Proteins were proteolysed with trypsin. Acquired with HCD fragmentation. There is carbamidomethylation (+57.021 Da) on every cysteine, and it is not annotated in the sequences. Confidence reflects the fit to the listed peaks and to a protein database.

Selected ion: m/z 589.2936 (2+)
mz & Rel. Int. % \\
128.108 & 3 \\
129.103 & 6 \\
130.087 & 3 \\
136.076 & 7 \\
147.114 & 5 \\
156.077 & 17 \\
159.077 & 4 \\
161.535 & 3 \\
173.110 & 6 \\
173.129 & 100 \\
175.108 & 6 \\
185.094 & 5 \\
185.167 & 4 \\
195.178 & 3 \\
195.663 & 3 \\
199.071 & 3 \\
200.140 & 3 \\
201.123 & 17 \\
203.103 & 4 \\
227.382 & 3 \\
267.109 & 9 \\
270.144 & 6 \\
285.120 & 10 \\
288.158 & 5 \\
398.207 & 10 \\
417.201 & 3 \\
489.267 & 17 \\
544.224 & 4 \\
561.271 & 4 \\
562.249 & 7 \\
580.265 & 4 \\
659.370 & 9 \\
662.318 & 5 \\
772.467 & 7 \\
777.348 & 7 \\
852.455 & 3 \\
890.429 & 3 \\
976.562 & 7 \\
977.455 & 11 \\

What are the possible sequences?
SISLDTYIEH, probability 0.99

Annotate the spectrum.
Imm-Y (136.08), y1 (156.08), a2 (173.13), b2 (201.12), y2-H2O (267.11), b3-H2O (270.14), y2 (285.12), b3 (288.16), y3 (398.21), int SLDT (417.20), y4 (561.27), y5 (662.32), y6 (777.35), y7 (890.43), y8 (977.46)

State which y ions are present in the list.
y1, y2, y3, y4, y5, y6, y7 and y8.

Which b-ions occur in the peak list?
b2 and b3.

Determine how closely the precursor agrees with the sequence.
+5.4 ppm, based on a calculated m/z of 589.2904.

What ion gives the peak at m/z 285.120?
The peak at m/z 285.120 is assigned to y2, which represents the last 2 residues (EH), charge 1+.